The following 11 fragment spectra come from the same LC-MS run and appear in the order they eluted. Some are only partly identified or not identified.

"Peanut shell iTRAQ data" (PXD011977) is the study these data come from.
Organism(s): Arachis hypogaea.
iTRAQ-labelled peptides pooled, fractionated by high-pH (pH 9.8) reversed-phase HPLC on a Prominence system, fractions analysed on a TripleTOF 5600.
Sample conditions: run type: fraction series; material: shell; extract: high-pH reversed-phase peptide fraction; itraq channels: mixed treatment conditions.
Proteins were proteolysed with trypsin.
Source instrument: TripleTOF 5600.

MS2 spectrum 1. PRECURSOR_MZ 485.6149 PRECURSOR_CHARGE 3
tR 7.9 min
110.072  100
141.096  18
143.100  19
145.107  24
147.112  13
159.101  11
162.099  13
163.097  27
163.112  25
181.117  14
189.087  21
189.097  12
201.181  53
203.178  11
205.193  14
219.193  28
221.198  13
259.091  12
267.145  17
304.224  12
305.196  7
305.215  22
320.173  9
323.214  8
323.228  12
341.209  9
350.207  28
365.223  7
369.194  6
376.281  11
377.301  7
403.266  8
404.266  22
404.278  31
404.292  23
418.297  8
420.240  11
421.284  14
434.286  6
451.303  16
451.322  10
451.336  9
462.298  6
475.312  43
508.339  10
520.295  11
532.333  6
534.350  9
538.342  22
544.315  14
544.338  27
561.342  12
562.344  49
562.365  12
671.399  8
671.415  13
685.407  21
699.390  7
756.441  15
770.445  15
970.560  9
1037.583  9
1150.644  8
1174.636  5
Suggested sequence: (+304.21)-VASHAFSK(+304.21) (fairly high)
Theoretical neutral mass: 1453.8503 Da; Matched intensity: 38%; Cleavages seen: 7 of 7
Fragment annotation: {"451.322": "y(1)", "538.342": "y(2)", "685.407": "y(3)", "756.441": "y(4)", "404.278": "b(1)", "475.312": "b(2)", "562.344": "b(3)", "699.390": "b(4)", "350.207": "b(4)++", "770.445": "b(5)", "434.286": "y(1)-NH3", "544.338": "b(3)-H2O", "341.209": "b(4)-H2O++", "376.281": "a(1)", "534.350": "a(3)", "110.072": "immonium H"}

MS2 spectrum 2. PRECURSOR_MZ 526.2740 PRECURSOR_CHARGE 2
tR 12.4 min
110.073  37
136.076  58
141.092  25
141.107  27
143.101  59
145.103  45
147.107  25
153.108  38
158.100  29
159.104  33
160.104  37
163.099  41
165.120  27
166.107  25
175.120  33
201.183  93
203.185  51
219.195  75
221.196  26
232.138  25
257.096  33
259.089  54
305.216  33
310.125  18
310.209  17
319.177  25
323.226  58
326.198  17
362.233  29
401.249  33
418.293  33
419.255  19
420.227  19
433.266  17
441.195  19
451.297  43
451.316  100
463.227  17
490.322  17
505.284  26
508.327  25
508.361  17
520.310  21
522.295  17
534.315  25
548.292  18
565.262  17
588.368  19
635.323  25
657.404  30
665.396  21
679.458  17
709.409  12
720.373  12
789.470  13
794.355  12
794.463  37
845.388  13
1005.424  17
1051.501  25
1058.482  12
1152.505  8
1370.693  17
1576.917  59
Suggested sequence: no peptide assigned

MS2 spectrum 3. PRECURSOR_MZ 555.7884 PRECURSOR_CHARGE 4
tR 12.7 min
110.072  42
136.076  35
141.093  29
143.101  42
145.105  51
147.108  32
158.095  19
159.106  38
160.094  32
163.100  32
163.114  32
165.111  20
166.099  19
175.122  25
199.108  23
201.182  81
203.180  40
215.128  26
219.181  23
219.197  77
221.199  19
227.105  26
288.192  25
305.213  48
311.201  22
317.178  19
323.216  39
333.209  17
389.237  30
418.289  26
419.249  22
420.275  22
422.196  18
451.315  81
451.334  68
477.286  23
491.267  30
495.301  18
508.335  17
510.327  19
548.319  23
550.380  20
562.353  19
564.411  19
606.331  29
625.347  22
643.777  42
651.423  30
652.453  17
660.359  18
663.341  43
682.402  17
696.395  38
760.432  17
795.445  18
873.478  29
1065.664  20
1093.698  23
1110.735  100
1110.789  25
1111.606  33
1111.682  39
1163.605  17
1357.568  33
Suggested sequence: none found

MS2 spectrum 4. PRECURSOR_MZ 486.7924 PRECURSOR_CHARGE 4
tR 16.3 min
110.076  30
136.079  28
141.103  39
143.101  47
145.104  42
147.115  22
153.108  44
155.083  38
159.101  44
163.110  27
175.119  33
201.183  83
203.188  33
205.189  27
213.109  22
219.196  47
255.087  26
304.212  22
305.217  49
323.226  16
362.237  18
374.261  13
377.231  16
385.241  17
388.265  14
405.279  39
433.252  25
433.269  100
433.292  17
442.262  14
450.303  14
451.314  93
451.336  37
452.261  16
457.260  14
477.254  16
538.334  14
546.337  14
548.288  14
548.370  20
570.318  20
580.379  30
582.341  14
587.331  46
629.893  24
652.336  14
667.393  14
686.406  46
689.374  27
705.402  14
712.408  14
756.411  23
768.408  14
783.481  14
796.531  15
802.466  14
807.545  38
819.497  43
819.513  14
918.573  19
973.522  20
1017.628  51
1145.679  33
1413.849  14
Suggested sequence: (+304.21)-QPGVLQVVPDRK(+304.21) (high)
Theoretical neutral mass: 1943.1778 Da; Matched intensity: 30%; Cleavages seen: 9 of 11
Fragment annotation: {"451.314": "y(1)", "304.212": "y(2)++", "819.497": "y(4)", "918.573": "y(5)", "1017.628": "y(6)", "1145.679": "y(7)", "629.893": "y(8)++", "433.269": "b(1)", "587.331": "b(3)", "686.406": "b(4)", "802.466": "y(4)-NH3", "570.318": "b(3)-NH3", "405.279": "a(1)"}

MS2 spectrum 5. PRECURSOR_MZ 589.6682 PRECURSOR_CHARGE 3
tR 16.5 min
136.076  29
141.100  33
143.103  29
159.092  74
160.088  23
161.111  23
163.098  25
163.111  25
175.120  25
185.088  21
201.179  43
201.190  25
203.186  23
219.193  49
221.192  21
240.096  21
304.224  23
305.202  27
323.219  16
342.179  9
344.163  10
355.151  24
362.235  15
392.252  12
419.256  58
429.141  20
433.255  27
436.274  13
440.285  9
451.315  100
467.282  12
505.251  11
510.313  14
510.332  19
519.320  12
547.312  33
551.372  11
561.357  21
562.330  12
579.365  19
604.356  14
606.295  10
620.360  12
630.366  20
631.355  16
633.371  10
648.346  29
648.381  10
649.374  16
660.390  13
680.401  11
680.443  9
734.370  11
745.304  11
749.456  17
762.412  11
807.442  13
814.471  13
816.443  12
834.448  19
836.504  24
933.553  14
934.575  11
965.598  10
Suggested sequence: (+304.21)-NQTWPSGIQK(+304.21) (medium)
Fragment annotation: {"451.315": "y(1)", "579.365": "y(2)", "836.504": "y(5)", "933.553": "y(6)", "467.282": "y(6)++", "419.256": "b(1)", "547.312": "b(2)", "648.346": "b(3)", "834.448": "b(4)", "816.443": "b(4)-H2O", "519.320": "a(2)", "620.360": "a(3)", "159.092": "immonium W"}

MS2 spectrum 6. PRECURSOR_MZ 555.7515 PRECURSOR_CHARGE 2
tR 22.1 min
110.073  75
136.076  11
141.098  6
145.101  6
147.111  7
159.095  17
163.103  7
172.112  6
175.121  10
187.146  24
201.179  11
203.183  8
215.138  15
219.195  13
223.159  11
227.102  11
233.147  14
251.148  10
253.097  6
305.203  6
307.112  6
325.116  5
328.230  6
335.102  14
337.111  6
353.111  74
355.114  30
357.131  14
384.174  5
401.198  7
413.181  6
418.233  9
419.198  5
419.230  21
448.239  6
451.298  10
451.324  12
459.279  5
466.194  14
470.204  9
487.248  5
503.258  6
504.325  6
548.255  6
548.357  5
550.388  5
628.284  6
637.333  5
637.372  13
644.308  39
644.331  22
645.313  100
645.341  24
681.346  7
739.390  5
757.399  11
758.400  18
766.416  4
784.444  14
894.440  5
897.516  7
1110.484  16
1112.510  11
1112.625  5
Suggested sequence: unidentified

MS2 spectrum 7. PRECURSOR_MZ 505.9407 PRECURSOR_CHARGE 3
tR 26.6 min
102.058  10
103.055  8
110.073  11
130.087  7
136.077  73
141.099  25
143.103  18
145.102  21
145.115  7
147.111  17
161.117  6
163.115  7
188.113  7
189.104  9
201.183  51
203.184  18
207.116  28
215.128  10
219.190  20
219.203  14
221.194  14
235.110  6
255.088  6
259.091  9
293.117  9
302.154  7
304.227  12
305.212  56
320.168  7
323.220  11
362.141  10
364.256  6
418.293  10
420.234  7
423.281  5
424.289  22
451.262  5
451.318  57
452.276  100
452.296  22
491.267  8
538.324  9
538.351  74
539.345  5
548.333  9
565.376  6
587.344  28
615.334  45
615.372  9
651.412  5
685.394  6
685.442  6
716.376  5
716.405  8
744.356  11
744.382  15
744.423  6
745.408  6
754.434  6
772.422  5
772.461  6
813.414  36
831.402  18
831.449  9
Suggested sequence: (+304.21)-FYESFSK(+304.21) (medium)
Fragment annotation: {"451.318": "y(1)", "538.351": "y(2)", "772.461": "y(4)", "452.276": "b(1)", "615.334": "b(2)", "744.382": "b(3)", "754.434": "y(4)-H2O", "813.414": "b(4)-H2O", "424.289": "a(1)", "587.344": "a(2)", "716.405": "a(3)", "136.077": "immonium Y", "305.212": "cleaved tag"}

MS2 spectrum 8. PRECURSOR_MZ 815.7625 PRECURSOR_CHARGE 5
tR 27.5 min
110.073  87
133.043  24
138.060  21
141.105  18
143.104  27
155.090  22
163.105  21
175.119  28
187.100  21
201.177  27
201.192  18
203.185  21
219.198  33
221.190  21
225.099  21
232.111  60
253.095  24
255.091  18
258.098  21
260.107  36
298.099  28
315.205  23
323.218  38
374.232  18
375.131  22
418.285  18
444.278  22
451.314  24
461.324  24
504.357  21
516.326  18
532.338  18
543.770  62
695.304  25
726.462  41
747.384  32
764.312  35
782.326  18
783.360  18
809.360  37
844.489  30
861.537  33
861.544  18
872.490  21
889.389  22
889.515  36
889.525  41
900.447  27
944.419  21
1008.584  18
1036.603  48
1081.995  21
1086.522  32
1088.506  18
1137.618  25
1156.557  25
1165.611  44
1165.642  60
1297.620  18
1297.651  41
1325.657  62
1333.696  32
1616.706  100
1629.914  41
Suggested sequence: no reliable match

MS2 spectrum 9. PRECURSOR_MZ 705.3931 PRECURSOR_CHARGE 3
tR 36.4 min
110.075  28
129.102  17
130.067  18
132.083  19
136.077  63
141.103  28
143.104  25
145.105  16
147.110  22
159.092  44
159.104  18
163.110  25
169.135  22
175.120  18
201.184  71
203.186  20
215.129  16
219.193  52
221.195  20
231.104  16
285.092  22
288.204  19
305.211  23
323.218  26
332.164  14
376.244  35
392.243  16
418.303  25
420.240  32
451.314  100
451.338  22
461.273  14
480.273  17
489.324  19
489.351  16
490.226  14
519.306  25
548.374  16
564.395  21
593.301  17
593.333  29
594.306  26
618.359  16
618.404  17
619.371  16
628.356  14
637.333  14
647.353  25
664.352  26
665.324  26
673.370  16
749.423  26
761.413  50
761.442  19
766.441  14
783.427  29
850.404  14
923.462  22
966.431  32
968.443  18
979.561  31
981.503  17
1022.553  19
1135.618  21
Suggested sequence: (+304.21)-DVQFEVIPVNMSK(+304.21) (medium)
Fragment annotation: {"451.314": "y(1)", "783.427": "y(4)", "979.561": "y(6)", "420.240": "b(1)", "519.306": "b(2)", "647.353": "b(3)", "923.462": "b(5)", "1022.553": "b(6)", "1135.618": "b(7)", "392.243": "a(1)", "619.371": "a(3)", "305.211": "cleaved tag"}

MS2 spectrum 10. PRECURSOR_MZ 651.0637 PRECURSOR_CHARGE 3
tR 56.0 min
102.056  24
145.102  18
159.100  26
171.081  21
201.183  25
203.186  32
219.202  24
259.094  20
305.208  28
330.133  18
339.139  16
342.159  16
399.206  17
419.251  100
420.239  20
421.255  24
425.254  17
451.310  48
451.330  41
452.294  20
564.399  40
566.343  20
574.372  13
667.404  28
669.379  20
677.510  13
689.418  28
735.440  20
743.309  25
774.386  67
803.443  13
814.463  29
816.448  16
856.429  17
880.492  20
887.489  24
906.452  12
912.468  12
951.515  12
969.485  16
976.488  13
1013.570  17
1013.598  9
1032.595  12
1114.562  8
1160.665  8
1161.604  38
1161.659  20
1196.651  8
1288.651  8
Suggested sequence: unidentified

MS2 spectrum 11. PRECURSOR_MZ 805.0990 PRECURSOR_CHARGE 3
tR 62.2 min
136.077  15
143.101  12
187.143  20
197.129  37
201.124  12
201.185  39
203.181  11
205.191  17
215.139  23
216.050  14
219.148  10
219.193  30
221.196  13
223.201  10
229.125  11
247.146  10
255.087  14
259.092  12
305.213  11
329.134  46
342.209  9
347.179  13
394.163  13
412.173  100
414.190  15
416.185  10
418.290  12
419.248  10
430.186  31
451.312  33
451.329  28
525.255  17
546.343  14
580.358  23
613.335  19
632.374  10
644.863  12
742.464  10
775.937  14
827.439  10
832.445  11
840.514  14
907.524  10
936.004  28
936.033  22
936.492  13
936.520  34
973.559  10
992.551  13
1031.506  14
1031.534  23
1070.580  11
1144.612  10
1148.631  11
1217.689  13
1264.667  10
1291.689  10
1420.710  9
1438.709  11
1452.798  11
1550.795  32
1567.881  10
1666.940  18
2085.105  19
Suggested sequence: unknown